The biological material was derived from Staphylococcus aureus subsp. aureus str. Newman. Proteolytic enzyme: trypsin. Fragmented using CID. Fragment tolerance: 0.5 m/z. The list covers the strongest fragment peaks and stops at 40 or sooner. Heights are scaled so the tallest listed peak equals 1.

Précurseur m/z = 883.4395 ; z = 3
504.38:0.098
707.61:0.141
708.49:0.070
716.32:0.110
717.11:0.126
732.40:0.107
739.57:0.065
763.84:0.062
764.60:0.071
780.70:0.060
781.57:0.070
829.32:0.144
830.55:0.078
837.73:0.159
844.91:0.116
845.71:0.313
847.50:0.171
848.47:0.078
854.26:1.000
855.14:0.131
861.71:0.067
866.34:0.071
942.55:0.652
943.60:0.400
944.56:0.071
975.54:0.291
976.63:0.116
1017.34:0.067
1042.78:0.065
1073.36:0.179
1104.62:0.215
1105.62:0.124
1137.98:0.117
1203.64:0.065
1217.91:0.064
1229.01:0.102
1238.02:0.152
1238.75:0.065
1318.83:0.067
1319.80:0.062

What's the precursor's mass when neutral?
It comes to 2647.297 Da, via (m/z − 1.00728) × 3.

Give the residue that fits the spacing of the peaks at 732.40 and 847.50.
The gap equals 115.10 and corresponds to aspartate (D), which has a residue mass of 115.03.

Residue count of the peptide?
The peptide has 22 residues.

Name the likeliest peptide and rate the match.
SRLDEVEIPYQTLEQDDIESIR - high

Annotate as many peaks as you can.
854.26 → y14^2+
942.55 → b8
943.60 → b8 isotope
975.54 → y8
1104.62 → y9
1073.36 → b18^2+
847.50 → y7
837.73 → b14^2+
1238.02 → b21^2+
707.61 → b12-H2O^2+
1105.62 → y9 isotope
976.63 → y8 isotope
716.32 → b12^2+
732.40 → y6
504.38 → y4
848.47 → y7 isotope
1318.83 → y11
1319.80 → y11 isotope